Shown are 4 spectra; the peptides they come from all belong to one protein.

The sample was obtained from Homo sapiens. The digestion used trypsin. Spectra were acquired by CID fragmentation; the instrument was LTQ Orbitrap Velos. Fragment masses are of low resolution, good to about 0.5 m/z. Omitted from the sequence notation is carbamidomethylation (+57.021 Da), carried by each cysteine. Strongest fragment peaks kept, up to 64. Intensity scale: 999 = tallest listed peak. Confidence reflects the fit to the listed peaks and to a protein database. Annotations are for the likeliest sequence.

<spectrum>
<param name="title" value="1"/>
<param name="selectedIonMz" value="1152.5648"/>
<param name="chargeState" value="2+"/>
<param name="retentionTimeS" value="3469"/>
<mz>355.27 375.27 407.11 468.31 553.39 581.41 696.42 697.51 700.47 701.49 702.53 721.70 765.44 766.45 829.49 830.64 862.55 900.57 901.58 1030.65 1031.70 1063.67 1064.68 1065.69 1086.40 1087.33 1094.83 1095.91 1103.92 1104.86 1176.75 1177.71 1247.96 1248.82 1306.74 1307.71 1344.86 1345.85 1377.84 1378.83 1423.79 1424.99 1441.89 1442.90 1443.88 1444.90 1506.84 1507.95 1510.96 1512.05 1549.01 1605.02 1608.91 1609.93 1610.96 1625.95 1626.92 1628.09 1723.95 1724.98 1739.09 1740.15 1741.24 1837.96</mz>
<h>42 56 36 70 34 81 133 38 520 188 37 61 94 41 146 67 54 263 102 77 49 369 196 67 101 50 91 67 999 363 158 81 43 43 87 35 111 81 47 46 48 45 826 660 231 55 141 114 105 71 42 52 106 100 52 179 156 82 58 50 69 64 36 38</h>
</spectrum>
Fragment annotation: {"375.27": "y3 +SLR", "700.47": "y6 +PLD", "829.49": "y7 +E", "900.57": "y8 +A", "1063.67": "y9 +Y", "1176.75": "y10 +L", "1344.86": "y12 +PA", "1441.89": "y13 +P", "721.70": "y13++", "1608.91": "y14 +S(ph)", "1723.95": "y15 +D", "355.27": "b3 +PQE", "468.31": "b4 +L", "581.41": "b5 +L", "696.42": "b6 +D", "1605.02": "b14", "1423.79": "y13-H2O", "1510.96": "y14-H3PO4", "1625.95": "y15-H3PO4", "1739.09": "y16-H3PO4", "765.44": "b7-H3PO4", "862.55": "b8-H3PO4", "1030.65": "b10-H3PO4", "1306.74": "b12-H3PO4", "1377.84": "b13-H3PO4", "1506.84": "b14-H3PO4", "553.39": "a5", "1103.92": "precursor-H3PO4++", "697.51": "b6 M+1", "701.49": "y6 M+1", "766.45": "b7-H3PO4 M+1", "830.64": "y7 M+1", "901.58": "y8 M+1", "1031.70": "b10-H3PO4 M+1", "1064.68": "y9 M+1", "1177.71": "y10 M+1", "1307.71": "b12-H3PO4 M+1", "1345.85": "y12 M+1", "1378.83": "b13-H3PO4 M+1", "1442.90": "y13 M+1", "1507.95": "b14-H3PO4 M+1", "1512.05": "y14-H3PO4 M+1", "1609.93": "y14 M+1", "1626.92": "y15-H3PO4 M+1", "1724.98": "y15 M+1", "1740.15": "y16-H3PO4 M+1"}
Leading candidate: PQELLDS(ph)PPALYAEPLDSLR, probability 0.99

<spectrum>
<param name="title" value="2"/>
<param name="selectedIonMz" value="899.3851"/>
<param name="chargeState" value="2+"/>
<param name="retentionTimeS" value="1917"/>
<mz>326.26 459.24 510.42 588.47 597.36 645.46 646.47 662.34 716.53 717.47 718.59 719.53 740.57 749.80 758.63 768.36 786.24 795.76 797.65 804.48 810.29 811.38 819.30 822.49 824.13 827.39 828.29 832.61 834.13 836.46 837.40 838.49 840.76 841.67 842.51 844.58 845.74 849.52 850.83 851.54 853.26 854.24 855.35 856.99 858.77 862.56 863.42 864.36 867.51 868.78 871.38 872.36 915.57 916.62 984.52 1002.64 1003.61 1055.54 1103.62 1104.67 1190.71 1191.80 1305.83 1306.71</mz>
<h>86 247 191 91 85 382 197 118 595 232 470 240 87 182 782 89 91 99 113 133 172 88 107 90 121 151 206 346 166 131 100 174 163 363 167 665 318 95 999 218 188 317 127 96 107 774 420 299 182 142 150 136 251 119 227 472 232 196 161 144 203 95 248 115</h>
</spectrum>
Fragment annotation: {"588.47": "y5", "645.46": "y6 +G", "716.53": "y7 +A", "844.58": "y8 +Q", "915.57": "y9 +A", "1002.64": "y10 +S", "1103.62": "y11 +T", "1190.71": "y12 +S", "1305.83": "y13 +D", "758.63": "y15++ +PL", "510.42": "b5-H3PO4", "597.36": "b6-H3PO4", "984.52": "b10-H3PO4", "1055.54": "b11-H3PO4", "768.36": "a7", "850.83": "precursor-H3PO4++", "646.47": "y6 M+1", "717.47": "y7 M+1", "845.74": "y8 M+1", "916.62": "y9 M+1", "1003.61": "y10 M+1", "1191.80": "y12 M+1", "1306.71": "y13 M+1"}
Leading candidate: S(ph)DPLDSTSAQAGEGVQR, probability 0.98

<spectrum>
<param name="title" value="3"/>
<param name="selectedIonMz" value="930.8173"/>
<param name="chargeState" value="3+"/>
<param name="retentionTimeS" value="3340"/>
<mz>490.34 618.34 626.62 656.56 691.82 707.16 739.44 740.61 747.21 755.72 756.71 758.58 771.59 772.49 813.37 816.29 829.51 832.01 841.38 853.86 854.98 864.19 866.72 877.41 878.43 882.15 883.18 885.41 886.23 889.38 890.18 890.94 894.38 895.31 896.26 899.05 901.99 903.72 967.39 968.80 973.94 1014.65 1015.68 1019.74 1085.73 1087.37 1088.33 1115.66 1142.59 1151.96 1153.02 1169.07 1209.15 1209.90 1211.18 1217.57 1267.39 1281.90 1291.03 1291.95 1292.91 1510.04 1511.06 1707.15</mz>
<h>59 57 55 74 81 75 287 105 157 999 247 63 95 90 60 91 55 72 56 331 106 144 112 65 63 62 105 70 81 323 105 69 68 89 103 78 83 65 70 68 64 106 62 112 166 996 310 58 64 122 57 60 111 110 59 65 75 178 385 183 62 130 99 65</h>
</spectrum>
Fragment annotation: {"626.62": "y5", "739.44": "y6 +L", "707.16": "y12++", "1510.04": "y13 +P", "755.72": "y13++", "853.86": "y15++ +PV", "889.38": "y16++ +A", "1087.37": "y20++", "1151.96": "y21++ +E", "1209.15": "y22++ +D", "1291.03": "y23++ +Y", "618.34": "b5", "1014.65": "b9", "1085.73": "b10 +A", "1281.90": "b12 +PV", "740.61": "y6 M+1", "1015.68": "b9 M+1", "1511.06": "y13 M+1"}
Leading candidate: PIYDEPEGLAPVPPQGLYDLPREPK, probability 0.99

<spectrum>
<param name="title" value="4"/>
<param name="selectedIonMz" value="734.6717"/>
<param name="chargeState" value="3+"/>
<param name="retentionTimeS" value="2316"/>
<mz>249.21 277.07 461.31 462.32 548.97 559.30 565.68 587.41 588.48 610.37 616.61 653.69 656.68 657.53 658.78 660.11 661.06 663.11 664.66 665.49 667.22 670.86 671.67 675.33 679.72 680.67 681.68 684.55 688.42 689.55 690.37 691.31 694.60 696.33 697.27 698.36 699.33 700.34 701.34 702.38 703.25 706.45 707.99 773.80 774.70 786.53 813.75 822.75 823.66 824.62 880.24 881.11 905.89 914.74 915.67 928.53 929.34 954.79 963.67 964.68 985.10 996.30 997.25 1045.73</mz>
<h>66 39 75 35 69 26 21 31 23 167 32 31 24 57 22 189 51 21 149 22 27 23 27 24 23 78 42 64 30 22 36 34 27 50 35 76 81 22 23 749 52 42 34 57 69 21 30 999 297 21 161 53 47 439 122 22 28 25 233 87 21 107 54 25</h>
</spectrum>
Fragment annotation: {"587.41": "y5", "660.11": "y13++", "822.75": "y16++ +PLD", "880.24": "y17++ +D", "963.67": "y18++ +S(ph)", "277.07": "b2 +LY", "559.30": "b4 +S(ph)D", "698.36": "y6-H2O", "699.33": "y6-NH3", "914.74": "y18-H3PO4++", "996.30": "y19-H3PO4++", "664.66": "y19-H3PO4+++", "461.31": "b4-H3PO4", "249.21": "a2", "702.38": "precursor-H3PO4+++", "700.34": "y6-NH3 M+1"}
Leading candidate: LYS(ph)DPLDSTSAQAGEGVQRK, probability 0.95

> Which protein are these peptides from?
Docking protein 1 (DOK1, Q99704).

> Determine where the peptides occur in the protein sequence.
PQELLDSPPALYAEPLDSLR (285-304), LYSDPLDSTSAQAGEGVQRK (314-333), SDPLDSTSAQAGEGVQR (316-332), PIYDEPEGLAPVPPQGLYDLPREPK (360-384).

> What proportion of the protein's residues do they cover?
65 of the 481 residues, or 14%.